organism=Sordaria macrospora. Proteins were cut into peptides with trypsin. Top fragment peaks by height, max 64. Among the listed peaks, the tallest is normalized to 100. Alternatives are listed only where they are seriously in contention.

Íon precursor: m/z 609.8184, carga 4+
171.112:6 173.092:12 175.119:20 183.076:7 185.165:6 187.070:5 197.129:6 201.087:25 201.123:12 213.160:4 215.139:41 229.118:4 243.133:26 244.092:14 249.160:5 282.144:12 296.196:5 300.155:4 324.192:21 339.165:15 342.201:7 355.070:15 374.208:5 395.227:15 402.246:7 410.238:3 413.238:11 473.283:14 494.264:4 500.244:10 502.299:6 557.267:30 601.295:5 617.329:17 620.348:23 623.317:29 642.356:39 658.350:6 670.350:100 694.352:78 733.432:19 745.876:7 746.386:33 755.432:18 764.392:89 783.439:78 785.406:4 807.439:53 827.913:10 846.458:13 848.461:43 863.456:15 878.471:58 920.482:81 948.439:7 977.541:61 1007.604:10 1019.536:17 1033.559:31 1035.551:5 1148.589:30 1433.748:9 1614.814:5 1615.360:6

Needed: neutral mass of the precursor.
Take the m/z, subtract 1.00728, multiply what remains by 4, and you get 2435.244 Da.

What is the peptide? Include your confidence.
LRDDGILYGGEVDGKDIFAQVR (confidence 99%)

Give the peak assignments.
- b6, 670.35
- b7, 783.44
- y7, 848.46
- a6, 642.36
- y10, 1148.59
- b5, 557.27
- y5, 620.35
- y1, 175.12
- y6, 733.43
- int(GGE), 244.09
- y4, 473.28
- b4, 500.24
- y13, 1433.75
- y14++, 745.88
- y3, 402.25
Probable second peptide in the scan: EIVALAETFAR [z=2] - b2 243.13, b3 342.20, b4 413.24, y5 623.32, y6 694.35, y7 807.44, y8 878.47, y9 977.54